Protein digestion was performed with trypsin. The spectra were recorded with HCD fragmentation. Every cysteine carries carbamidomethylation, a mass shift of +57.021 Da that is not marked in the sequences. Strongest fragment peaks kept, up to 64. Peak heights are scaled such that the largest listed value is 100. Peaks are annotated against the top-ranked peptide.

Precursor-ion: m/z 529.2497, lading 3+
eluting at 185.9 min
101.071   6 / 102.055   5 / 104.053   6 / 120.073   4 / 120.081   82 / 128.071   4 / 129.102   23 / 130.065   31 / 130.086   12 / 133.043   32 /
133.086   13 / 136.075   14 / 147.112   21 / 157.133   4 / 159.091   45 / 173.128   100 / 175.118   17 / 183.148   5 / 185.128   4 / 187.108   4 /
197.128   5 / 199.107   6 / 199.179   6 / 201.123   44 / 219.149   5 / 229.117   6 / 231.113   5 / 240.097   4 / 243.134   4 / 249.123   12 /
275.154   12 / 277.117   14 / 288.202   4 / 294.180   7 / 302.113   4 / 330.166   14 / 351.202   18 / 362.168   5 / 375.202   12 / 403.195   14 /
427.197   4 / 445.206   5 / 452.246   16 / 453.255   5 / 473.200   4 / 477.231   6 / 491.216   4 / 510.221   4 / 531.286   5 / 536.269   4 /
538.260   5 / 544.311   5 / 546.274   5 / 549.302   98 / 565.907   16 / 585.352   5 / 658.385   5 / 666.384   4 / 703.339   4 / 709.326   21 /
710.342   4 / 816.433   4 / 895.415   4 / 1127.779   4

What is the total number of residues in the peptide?
13 residues in total.

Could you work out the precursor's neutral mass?
It comes to 1584.727 Da, via (m/z − 1.00728) × 3.

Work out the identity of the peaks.
147.112: y1 +K; 294.180: y2 +F; 351.202: y3 +G; 452.246: y4 +T; 549.302: y5 +P; 275.154: y5^2+; 709.326: y6 +C; 895.415: y7 +W; 201.123: b2 +SI; 330.166: b3 +Q(deam); 477.231: b4 +F; 129.102: y1-H2O; 130.086: y1-NH3; 531.286: y5-H2O; 173.128: a2; 199.107: PT internal; 243.134: IQ(deam) internal; 249.123: Q(deam)F-CO internal; 277.117: Q(deam)F internal; 302.113: DW internal; 362.168: FVD internal; 403.195: PTGF internal; 120.081: imm F; 133.043: imm C(cam); 159.091: imm W

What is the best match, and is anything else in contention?
SIQ(deam)FVDWCPTGFK
Posterior probability: 99%
Lower-ranked matches: nothing close